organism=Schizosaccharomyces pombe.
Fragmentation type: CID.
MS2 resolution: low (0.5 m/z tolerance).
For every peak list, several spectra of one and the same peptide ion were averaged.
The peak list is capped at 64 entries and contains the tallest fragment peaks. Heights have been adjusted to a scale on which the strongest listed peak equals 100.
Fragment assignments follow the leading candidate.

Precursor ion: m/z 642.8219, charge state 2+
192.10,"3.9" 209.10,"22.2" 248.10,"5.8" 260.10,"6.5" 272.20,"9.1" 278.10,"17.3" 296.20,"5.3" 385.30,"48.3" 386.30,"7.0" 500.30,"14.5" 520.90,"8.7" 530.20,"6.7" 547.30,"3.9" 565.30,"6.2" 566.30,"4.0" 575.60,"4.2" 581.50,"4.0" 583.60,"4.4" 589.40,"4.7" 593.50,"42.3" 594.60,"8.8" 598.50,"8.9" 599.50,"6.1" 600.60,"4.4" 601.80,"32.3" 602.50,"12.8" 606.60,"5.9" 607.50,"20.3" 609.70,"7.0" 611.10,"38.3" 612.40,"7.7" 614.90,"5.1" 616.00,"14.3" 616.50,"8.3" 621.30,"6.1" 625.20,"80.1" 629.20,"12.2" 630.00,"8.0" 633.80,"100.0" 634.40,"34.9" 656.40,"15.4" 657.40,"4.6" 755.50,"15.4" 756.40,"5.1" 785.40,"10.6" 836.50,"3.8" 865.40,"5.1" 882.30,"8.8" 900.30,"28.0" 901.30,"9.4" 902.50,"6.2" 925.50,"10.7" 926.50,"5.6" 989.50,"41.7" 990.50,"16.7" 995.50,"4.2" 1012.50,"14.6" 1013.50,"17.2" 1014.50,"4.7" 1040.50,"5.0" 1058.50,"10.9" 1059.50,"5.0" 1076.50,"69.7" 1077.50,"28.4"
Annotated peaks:
| m/z | ion |
|---|---|
| 272.20 | y2+ +PR |
| 385.30 | y3+ +L |
| 500.30 | y4+ +D |
| 656.40 | y6+ +GV |
| 755.50 | y7+ +V |
| 989.50 | y9+ +SM[Oxidation] |
| 1076.50 | y10+ +S |
| 607.50 | y11++ +H |
| 209.10 | b2+ +AH |
| 296.20 | b3+ +S |
| 530.20 | b5+ +SM[Oxidation] |
| 629.20 | b6+ +V |
| 785.40 | b8+ +GV |
| 900.30 | b9+ +D |
| 1013.50 | b10+ +L |
| 1058.50 | y10-H2O+ |
| 598.50 | y11-H2O++ |
| 192.10 | b2-NH3+ |
| 278.10 | b3-H2O+ |
| 882.30 | b9-H2O+ |
| 995.50 | b10-H2O+ |
| 633.80 | p-H2O++ |
| 386.30 | y3+ isotope |
| 657.40 | y6+ isotope |
| 756.40 | y7+ isotope |
| 901.30 | b9+ isotope |
| 990.50 | y9+ isotope |
| 1014.50 | b10+ isotope |
| 1077.50 | y10+ isotope |
Peptide: AHSSM[Oxidation]VGVDLPR
Confidence in the match: very strong
Modified residues: oxidation on M5 | Molecular formula: C53H89N17O18S | Calculated mass: 1283.6292 Da | Backbone bonds with an ion: 8 of 11 | Protein match: Phosphoglycerate kinase (pgk1, O60101) | Location: 170-181